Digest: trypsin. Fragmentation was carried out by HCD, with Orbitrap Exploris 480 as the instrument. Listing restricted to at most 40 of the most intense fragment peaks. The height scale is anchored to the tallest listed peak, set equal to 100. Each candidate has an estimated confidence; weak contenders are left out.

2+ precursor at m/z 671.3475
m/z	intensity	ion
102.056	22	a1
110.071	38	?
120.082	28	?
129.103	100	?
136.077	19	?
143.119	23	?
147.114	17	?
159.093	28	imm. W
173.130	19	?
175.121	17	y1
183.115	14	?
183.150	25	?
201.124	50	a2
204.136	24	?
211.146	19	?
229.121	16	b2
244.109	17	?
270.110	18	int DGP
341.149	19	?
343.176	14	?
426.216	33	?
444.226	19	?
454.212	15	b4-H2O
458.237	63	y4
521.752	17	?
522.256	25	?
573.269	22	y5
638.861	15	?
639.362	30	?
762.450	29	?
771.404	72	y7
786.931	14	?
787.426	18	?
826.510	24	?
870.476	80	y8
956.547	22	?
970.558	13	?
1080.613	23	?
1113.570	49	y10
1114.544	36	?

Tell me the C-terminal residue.
R, that is, arginine.

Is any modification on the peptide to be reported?
None to report.

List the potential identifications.
EVGWVVVDGPER [secure]

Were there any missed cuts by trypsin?
No, none.

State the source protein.
Nitroreductase (C3Y92_10055, A0A4P6HNE1, Solidesulfovibrio carbinolicus), residues 124 to 135.